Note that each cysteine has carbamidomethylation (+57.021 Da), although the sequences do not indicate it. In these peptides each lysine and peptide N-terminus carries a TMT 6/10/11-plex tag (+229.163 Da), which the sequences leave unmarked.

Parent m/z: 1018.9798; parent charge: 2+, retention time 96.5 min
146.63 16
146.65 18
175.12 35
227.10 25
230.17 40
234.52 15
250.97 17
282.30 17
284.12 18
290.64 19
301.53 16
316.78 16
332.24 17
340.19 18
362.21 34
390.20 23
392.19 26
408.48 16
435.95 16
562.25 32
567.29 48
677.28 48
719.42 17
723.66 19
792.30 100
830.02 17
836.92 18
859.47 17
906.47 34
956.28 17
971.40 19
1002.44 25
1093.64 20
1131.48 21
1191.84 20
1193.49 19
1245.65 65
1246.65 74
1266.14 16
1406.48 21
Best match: CGDDDPLELPEGTSFR
Match confidence: 0.99
Calculated mass: 2035.9360 Da; Error: +4.5 ppm; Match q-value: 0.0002; Source protein: Purine-rich element-binding protein gamma (Purg, Q8R4E6); Protein positions: 256-271; Organism: Mus musculus; Order taken from the database: G2-D3, P6-L7, L9-E11, G12-F15
Labelled peaks: 175.12 y1; 227.10 PE internal; 230.17 tag ion; 284.12 PEG internal; 340.19 PLE internal; 362.21 a1; 390.20 b1; 392.19 y3-17; 562.25 b3; 567.29 y5; 677.28 b4; 792.30 b5; 906.47 y8; 1002.44 b7; 1131.48 b8; 1245.65 y11; 1246.65 y11 iso1

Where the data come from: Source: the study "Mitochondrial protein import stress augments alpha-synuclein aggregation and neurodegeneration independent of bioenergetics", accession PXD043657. The sample originates from Mus musculus. Conditions of this sample: material: spinal cord, Triton X-100 insoluble fraction; extract: 0.5% Triton X-100 insoluble fraction. The protein sample was treated with trypsin for digestion. Spectra from Orbitrap Fusion Lumos.